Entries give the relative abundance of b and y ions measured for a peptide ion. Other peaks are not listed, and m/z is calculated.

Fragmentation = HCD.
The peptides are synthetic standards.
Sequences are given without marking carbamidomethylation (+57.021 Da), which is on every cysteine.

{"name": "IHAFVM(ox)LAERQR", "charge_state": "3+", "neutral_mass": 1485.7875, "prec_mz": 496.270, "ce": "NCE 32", "msms": [[175.12, 115, "y1"], [230.14, 38, "y3²⁺"], [251.15, 519, "b2"], [303.18, 19, "y2"], [322.19, 115, "b3"], [509.78, 58, "y8²⁺"], [583.31, 288, "y9²⁺"], [588.32, 19, "y4"], [618.83, 999, "y10²⁺"], [687.36, 96, "y11²⁺"], [715.36, 19, "b6"]]}

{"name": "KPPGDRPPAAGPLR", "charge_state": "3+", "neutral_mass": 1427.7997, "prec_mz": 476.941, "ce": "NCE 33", "msms": [[175.12, 40, "y1"], [226.15, 40, "b2"], [389.73, 10, "y8²⁺"], [467.78, 70, "y9²⁺"], [553.81, 80, "y11²⁺"], [602.33, 999, "y12²⁺"], [650.86, 340, "y13²⁺"], [651.36, 220, "b6"], [778.46, 50, "y8"]]}

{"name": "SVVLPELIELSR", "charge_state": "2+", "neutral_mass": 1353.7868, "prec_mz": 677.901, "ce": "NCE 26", "msms": [[187.11, 170, "b2"], [286.18, 569, "b3"], [399.26, 110, "b4"], [478.77, 300, "y8²⁺"], [504.28, 20, "y4"], [535.32, 120, "y9²⁺"], [617.36, 40, "y5"], [730.45, 30, "y6"], [859.49, 20, "y7"], [956.54, 999, "y8"], [1069.63, 130, "y9"], [1168.69, 90, "y10"]]}

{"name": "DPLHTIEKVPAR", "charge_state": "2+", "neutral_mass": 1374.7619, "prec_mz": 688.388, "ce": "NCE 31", "msms": [[175.12, 100, "y1"], [213.09, 70, "b2"], [326.17, 40, "b3"], [343.21, 180, "y3"], [442.28, 70, "y4"], [457.28, 20, "y8²⁺"], [463.23, 120, "b4"], [525.81, 549, "y9²⁺"], [564.28, 70, "b5"], [570.37, 130, "y5"], [582.35, 120, "y10²⁺"], [630.87, 999, "y11²⁺"], [677.36, 20, "b6"], [699.41, 200, "y6"], [806.40, 30, "b7"], [812.50, 250, "y7"], [913.55, 470, "y8"], [934.50, 20, "b8"], [1033.57, 40, "b9"], [1050.61, 170, "y9"], [1163.69, 40, "y10"], [1201.66, 10, "b11"]]}

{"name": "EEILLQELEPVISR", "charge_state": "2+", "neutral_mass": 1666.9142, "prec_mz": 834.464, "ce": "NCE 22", "msms": [[175.12, 40, "y1"], [259.09, 180, "b2"], [262.15, 330, "y2"], [372.18, 370, "b3"], [375.24, 120, "y3"], [485.26, 470, "b4"], [535.80, 30, "y9²⁺"], [571.36, 999, "y5"], [592.34, 50, "y10²⁺"], [598.34, 390, "b5"], [648.88, 100, "y11²⁺"], [700.40, 579, "y6"], [705.42, 190, "y12²⁺"], [726.40, 220, "b6"], [813.48, 480, "y7"], [855.45, 290, "b7"], [942.53, 559, "y8"], [968.53, 220, "b8"], [1070.58, 939, "y9"], [1097.57, 360, "b9"], [1183.67, 420, "y10"], [1194.63, 10, "b10"], [1293.69, 40, "b11"], [1296.75, 180, "y11"], [1406.78, 50, "b12"]]}

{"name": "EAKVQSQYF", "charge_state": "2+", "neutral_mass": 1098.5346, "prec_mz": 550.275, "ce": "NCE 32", "msms": [[166.09, 999, "y1"], [329.15, 539, "y2"], [329.18, 30, "b3"], [428.25, 130, "b4"], [556.31, 120, "b5"], [643.34, 70, "b6"], [771.40, 190, "b7"], [899.46, 70, "y7"], [934.46, 100, "b8"]]}

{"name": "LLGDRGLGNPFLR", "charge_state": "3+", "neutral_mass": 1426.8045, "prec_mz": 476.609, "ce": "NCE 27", "msms": [[175.12, 10, "y1"], [227.18, 50, "b2"], [266.67, 60, "y4²⁺"], [435.27, 20, "y3"], [515.30, 40, "y9²⁺"], [532.32, 80, "y4"], [572.81, 10, "y10²⁺"], [601.33, 999, "y11²⁺"], [657.87, 360, "y12²⁺"], [703.39, 10, "y6"], [782.45, 10, "b8"], [896.49, 20, "b9"]]}